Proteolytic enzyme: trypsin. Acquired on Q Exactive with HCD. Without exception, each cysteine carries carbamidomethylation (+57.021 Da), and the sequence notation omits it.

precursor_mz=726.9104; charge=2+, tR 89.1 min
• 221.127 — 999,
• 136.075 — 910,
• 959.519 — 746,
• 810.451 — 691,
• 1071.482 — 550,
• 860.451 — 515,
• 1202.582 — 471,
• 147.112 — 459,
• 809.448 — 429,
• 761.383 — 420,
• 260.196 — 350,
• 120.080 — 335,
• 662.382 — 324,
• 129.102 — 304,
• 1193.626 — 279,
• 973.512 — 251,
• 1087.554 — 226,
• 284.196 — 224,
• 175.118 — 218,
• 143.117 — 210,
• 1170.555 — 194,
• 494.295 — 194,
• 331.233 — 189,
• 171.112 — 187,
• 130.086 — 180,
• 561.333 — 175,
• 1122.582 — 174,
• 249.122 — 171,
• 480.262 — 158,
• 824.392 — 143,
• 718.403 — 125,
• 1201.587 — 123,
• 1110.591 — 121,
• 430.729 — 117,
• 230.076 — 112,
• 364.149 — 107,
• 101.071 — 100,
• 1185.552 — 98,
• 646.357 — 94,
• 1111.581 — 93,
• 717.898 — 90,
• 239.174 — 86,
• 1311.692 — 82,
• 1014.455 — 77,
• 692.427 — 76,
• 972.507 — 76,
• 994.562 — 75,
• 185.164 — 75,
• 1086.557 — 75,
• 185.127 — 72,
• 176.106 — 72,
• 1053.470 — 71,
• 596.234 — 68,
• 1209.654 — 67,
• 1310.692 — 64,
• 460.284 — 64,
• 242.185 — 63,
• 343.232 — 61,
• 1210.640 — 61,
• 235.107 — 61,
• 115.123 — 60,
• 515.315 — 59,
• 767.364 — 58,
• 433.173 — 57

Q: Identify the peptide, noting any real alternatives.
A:
1. KTVVAM[Oxidation]DVVYALK	very strong, 99%

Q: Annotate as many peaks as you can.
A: 136.075 Y immonium, 959.519 b9+, 860.451 b8+, 147.112 y1+, 761.383 b7+, 260.196 y2+, 129.102 y1-H2O+, 1193.626 b11+, 494.295 y4+, 331.233 y3+, 130.086 y1-NH3+, 1122.582 b10+, 480.262 b9++, 718.403 p-H2O++ iso1, 430.729 b8++, 646.357 b6+, 717.898 p-H2O++, 692.427 y6+, 242.185 y2-H2O+, 433.173 internal VAM[Oxidation]D